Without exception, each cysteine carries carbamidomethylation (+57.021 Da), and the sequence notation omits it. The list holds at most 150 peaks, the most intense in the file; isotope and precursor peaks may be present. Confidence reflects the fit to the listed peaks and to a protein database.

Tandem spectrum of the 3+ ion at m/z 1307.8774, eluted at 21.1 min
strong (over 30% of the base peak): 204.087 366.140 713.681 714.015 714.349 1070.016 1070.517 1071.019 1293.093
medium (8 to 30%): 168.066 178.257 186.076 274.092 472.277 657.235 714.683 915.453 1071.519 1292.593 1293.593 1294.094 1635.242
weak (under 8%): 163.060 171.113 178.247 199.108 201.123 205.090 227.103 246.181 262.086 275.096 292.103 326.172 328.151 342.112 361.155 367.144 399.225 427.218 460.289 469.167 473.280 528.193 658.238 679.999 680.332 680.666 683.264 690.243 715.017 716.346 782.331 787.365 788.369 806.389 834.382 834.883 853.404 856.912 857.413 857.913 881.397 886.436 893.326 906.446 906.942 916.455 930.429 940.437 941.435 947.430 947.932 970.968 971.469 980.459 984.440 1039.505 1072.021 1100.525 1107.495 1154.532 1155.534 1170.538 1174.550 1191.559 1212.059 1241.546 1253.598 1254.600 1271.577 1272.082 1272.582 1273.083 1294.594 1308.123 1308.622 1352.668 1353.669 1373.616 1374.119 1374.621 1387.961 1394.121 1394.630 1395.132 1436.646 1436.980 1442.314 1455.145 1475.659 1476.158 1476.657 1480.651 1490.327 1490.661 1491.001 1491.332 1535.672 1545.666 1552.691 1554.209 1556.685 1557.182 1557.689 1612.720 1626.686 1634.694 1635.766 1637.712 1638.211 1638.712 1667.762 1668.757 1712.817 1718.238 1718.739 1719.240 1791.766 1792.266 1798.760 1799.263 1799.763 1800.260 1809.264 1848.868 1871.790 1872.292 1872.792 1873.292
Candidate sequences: unknown
Precursor neutral mass: 3920.610 Da

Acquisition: The sample material stems from Homo sapiens. The proteins had been digested by trypsin. Tandem mass spectra were obtained on Orbitrap Fusion Lumos by means of HCD fragmentation.